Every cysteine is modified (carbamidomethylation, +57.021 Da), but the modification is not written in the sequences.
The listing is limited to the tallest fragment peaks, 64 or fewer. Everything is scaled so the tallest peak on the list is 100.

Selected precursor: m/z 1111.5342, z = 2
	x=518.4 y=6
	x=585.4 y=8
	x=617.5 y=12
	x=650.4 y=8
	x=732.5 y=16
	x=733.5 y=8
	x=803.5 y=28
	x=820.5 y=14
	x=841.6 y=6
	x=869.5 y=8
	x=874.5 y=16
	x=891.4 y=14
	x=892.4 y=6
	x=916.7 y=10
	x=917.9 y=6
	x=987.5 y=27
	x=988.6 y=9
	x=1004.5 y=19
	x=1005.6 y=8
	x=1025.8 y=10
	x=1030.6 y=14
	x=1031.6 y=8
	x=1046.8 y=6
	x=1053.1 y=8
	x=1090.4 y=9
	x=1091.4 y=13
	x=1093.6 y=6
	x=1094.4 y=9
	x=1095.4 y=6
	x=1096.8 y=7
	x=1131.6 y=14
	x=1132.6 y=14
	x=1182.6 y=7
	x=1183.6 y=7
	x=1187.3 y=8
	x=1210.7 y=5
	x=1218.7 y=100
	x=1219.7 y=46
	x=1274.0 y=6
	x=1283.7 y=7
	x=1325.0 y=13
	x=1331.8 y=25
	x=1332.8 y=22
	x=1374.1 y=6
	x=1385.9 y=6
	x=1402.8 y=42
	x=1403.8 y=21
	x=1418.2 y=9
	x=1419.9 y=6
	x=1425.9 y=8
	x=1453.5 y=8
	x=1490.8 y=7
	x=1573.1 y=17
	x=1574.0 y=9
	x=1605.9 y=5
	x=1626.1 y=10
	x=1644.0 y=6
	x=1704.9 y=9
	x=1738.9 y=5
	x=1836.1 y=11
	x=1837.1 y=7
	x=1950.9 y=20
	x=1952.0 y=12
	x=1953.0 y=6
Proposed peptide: YDWNAGLAISTNLADVMDPR
Confidence in the match: very strong
Monoisotopic mass: 2221.0474 Da
Backbone bonds with an ion: 14 of 19
Species: Trypanosoma brucei
Order taken from the database: Y1-N4, G6-L7, P19-R20
Identified fragments: 518.4 y4; 617.5 y5; 650.4 b5; 732.5 y6; 733.5 y6 M+1; 803.5 y7 or b7-NH3; 820.5 b7; 874.5 b8-NH3; 891.4 b8; 892.4 b8 M+1; 916.7 y8; 987.5 b9-NH3; 988.6 b9-NH3 M+1; 1004.5 b9; 1005.6 b9 M+1; 1030.6 y9; 1031.6 y9 M+1; 1131.6 y10; 1218.7 y11; 1219.7 y11 M+1; 1331.8 y12; 1332.8 y12 M+1; 1385.9 y13-NH3; 1402.8 y13; 1403.8 y13 M+1; 1419.9 b13; 1490.8 b14; 1573.1 y15; 1574.0 y15 M+1; 1605.9 b15; 1644.0 y16; 1704.9 b16; 1836.1 b17; 1837.1 b17 M+1; 1950.9 b18; 1952.0 b18 M+1

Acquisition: Sample source (organism): Trypanosoma brucei brucei TREU927. Proteolysis was carried out with trypsin. Spectrometer: LTQ Orbitrap Elite. The fragment scans are low resolution (about ±0.5 m/z).